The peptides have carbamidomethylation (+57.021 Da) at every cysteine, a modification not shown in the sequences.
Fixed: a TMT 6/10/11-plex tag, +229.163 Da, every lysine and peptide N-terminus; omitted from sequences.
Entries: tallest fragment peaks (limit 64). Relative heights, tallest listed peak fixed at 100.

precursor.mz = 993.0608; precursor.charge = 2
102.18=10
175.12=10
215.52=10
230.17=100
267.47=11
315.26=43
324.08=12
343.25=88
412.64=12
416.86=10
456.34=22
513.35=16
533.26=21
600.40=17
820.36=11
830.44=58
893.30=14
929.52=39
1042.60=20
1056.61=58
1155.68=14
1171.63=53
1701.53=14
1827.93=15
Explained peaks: 175.12 (y1 +R) | 533.26 (y5) | 830.44 (y8 +PSL) | 1056.61 (y10 +LL) | 1171.63 (y11 +D) | 343.25 (b1 +L) | 456.34 (b2 +I) | 600.40 (b4 +GS) | 929.52 (b7 +VDD) | 1042.60 (b8 +L) | 1155.68 (b9 +L) | 315.26 (a1) | 230.17 (whole tag)
Possible sequences:
  LIGSVDDLLPSLPSSSR, 0.99
Mods: only the fixed ones; Chemical formula: C84[13C]4H150N21[15N]O29; Calculated mass: 1984.1044 Da; Share of listed intensity explained: 80%; Protein's organism: Homo sapiens; Residues whose order the peaks leave open: G3-S4, V5-D6, P10-L12, P13-S16

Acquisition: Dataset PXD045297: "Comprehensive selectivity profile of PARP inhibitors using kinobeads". Sample source (organism): Homo sapiens. Experimental condition: material: lysate mix of HEK293, K-562, HepG2 cells and placenta; method: kinobeads pull-down, TMT labelled. Peptides were produced with trypsin as the protease.